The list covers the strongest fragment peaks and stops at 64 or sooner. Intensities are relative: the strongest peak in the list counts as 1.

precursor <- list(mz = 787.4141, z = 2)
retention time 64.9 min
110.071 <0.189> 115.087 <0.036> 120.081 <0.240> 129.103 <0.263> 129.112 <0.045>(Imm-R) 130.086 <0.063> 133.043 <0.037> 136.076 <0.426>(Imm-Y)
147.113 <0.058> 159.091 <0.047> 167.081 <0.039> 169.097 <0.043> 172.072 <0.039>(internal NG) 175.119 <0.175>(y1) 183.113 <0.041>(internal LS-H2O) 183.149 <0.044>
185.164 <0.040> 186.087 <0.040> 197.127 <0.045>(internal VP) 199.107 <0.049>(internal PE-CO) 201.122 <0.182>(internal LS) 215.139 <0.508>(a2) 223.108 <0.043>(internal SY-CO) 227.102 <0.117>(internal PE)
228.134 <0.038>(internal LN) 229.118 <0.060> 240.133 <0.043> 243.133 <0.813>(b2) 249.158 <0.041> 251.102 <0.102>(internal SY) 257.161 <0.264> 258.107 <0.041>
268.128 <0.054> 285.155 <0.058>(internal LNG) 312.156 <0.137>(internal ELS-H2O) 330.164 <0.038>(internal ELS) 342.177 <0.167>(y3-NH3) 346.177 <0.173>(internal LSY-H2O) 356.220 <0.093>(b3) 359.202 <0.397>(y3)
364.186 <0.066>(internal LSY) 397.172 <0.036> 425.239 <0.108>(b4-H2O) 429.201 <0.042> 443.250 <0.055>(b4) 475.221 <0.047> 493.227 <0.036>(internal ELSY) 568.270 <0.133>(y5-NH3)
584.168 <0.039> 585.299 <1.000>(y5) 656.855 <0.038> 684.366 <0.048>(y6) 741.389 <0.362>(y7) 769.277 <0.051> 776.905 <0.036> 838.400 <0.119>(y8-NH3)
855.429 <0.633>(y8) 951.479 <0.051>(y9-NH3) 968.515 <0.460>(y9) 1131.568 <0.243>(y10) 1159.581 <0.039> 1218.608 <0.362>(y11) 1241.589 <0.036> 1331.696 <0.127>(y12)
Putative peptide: LELSYLNGVPEPSR
Estimated probability: 99%
Could also be: none close
Elemental formula: C70H112N18O23
Monoisotopic mass: 1572.8148 Da
Error: -0.7 ppm
Bonds covered: 10 of 13
Species: Homo sapiens
Measured neutral mass: 1572.814 Da
Residues whose order the peaks leave open: L1-E2, P10-E11, P12-S13

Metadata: The sample was prepared from Homo sapiens. Sample details: clinical group: rheumatoid arthritis; material: CD14+ monocytes; treatment: tocilizumab; time: 4 months; method: LC-MS/MS Q Exactive. Which fragmentation method? HCD.